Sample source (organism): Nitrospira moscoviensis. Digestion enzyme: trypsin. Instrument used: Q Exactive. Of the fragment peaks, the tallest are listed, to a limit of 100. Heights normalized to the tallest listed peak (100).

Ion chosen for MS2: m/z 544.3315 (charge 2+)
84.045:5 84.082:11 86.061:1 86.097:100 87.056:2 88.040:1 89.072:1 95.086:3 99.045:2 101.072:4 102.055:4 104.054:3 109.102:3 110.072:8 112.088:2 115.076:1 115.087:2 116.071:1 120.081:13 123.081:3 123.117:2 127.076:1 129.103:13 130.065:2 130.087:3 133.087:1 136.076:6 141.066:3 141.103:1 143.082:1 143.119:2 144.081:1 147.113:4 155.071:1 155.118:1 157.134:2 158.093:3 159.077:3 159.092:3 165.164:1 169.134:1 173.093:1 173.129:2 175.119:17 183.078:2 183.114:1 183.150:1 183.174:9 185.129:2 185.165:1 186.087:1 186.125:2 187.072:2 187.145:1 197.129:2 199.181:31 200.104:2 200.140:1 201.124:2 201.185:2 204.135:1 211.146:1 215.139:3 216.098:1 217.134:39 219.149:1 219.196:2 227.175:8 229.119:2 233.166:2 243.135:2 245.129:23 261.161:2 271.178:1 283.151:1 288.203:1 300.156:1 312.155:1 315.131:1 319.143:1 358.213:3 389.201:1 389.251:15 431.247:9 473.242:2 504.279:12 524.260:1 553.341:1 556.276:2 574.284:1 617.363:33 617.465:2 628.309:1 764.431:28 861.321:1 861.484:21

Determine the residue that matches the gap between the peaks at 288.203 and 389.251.
gap=101.048; residue=threonine (T); residue mass=101.048

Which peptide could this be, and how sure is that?
1. LLPFIDTIR	0.99

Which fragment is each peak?
175.119 (y1) | 288.203 (y2) | 389.251 (y3) | 504.279 (y4) | 617.363 (y5) | 764.431 (y6) | 861.484 (y7) | 431.247 (y7^2) | 227.175 (b2) | 158.093 (y1-NH3) | 271.178 (y2-NH3) | 199.181 (a2) | 183.150 (internal LP-CO) | 187.145 (internal TI-CO) | 197.129 (internal TI-H2O) | 201.124 (internal ID-CO) | 211.146 (internal LP) | 215.139 (internal TI) | 217.134 (internal PF-CO) | 229.119 (internal ID) | 233.166 (internal FI-CO) | 245.129 (internal PF) | 261.161 (internal FI) | 358.213 (internal LPF) | 473.242 (internal PFID) | 574.284 (internal PFIDT) | 86.097 (Imm-L/I) | 88.040 (Imm-D) | 112.088 (Imm-R-NH3) | 120.081 (Imm-F)

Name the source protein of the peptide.
Stomatin-like protein 2 (Stoml, A0A0K2GK56), residues 51 to 59.

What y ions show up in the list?
y1, y2, y3, y4, y5, y6 and y7.

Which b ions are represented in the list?
b2.